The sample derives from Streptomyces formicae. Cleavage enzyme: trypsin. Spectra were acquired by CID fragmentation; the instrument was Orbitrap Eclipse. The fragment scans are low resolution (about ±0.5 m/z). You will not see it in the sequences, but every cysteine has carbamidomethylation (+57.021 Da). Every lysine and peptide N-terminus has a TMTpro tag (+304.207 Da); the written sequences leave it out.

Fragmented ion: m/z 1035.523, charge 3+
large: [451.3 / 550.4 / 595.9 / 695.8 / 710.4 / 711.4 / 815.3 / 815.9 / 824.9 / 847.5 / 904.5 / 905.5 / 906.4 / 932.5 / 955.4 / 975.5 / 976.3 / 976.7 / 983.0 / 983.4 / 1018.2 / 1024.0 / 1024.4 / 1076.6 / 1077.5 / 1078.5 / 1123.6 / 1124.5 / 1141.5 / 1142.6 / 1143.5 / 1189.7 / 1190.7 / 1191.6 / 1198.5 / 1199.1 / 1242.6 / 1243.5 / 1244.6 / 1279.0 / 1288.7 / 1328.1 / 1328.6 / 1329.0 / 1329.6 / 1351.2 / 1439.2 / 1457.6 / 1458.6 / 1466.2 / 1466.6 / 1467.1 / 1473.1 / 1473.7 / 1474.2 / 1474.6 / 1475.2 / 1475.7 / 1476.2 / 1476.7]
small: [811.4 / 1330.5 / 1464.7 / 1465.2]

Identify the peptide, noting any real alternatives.
TASCSGSSVTSQNGSTVLTAGHCVK (high, 99%)

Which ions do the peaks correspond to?
451.3: y1 +K, 550.4: y2 +V, 710.4: y3 +C, 847.5: y4 +H, 904.5: y5 +G, 975.5: y6 +A, 1076.6: y7 +T, 1189.7: y8 +L, 1288.7: y9 +V, 824.9: y13^2+, 932.5: y15^2+ +SQ, 983.0: y16^2+ +T, 811.4: b5, 955.4: b7 +GS, 1141.5: b9 +SV, 1242.6: b10 +T, 1457.6: b12 +SQ, 1198.5: b22^2+, 1024.4: b8-H2O, 1123.6: b9-H2O, 815.3: b14^2+ or y13-H2O^2+, 711.4: y3 isotope, 905.5: y5 isotope, 976.3: y6 isotope, 1077.5: y7 isotope, 1142.6: b9 isotope, 1243.5: b10 isotope